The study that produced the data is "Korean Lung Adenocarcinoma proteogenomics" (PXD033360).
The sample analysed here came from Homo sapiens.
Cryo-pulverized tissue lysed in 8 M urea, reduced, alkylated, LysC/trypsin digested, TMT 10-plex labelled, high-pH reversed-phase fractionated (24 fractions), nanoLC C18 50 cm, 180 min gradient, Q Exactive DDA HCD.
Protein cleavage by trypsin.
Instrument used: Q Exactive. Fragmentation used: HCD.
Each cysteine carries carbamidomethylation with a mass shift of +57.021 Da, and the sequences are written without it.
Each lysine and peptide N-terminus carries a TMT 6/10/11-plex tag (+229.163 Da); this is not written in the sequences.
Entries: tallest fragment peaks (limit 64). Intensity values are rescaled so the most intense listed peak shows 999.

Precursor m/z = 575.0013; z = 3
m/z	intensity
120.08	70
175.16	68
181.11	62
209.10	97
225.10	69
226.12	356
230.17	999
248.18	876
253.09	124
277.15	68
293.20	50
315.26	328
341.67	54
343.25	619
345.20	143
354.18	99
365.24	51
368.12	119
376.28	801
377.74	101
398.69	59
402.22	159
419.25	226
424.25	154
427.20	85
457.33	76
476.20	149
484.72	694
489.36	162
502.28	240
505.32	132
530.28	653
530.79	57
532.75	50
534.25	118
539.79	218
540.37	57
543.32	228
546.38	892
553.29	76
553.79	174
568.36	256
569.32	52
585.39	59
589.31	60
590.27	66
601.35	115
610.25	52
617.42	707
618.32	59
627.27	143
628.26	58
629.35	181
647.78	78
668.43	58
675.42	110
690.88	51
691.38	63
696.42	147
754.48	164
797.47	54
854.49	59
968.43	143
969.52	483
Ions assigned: 230.17 -> intact tag; 315.26 -> a1; 343.25 -> b1; 354.18 -> int. PQQ; 376.28 -> y1; 377.74 -> y5^2; 489.36 -> y2; 540.37 -> a3; 546.38 -> y3; 553.79 -> b8^2; 568.36 -> b3; 569.32 -> precursor-NH3^3; 589.31 -> b9^2; 617.42 -> y4; 627.27 -> int. PQQTGD; 668.43 -> a4; 690.88 -> y11^2; 691.38 -> y11^2 iso1; 696.42 -> b4; 754.48 -> y5; 797.47 -> b5; 854.49 -> b6; 969.52 -> b7
Best candidate: LPQQTGDHAGIK - 99%
Formula: C70[13C]8H129N19[15N]2O22 | Calculated monoisotopic mass: 1721.9830 Da | Share of listed intensity explained: 50% | Bond coverage: 10 of 11 | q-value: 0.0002 | Protein: Stimulator of interferon genes protein (STING1, Q86WV6) | Position in protein: 225-236 | Protein's organism: Homo sapiens | Precursor neutral mass: 1721.982 Da